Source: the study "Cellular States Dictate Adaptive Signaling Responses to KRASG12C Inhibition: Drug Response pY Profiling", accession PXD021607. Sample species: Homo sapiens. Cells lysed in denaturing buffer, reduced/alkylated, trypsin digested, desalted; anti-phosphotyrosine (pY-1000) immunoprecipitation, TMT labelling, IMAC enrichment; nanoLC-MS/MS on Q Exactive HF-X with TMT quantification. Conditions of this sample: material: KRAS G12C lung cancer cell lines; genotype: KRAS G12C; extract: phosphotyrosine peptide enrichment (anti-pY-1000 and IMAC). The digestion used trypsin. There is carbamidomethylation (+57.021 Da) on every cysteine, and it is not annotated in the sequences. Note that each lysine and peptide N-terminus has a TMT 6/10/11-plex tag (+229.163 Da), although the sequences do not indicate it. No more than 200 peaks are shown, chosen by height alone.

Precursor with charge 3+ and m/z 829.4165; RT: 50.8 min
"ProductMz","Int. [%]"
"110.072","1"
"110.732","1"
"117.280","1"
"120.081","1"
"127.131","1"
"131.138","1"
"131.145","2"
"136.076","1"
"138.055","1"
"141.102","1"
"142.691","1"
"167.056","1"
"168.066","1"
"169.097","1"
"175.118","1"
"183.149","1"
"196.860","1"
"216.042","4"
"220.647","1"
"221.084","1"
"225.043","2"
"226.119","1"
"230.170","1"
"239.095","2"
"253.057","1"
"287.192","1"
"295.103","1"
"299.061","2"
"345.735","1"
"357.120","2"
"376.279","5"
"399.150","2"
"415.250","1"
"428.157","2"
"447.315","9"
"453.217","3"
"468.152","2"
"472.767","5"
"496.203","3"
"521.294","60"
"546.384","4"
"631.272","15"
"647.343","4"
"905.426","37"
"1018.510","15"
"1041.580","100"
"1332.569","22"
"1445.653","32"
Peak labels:
y8: 1041.580
y8^2: 521.294
b6: 905.426
b10: 1445.653
b9: 1332.569
b7: 1018.510
y2: 447.315
y1: 376.279
y7^2: 472.767
b4: 647.343
y3: 546.384
imm. Y(ph): 216.042
internal PPDAD: 496.203
internal PDAD: 399.150
internal LY(+79.97): 357.120
reporter ion: 131.145
internal LY(+79.97)A: 428.157
intact tag: 230.170
imm. Y: 136.076
reporter ion: 127.131
reporter ion: 131.138
Best match: ACSVEELY(+79.97)AIPPDADVAK
Confidence: very strong, 99%
Molecular formula: C101[13C]8H175N22[15N]2O37PS; Mass error: +2.4 ppm; Bond coverage: 9 of 17; Observed mass: 2485.228 Da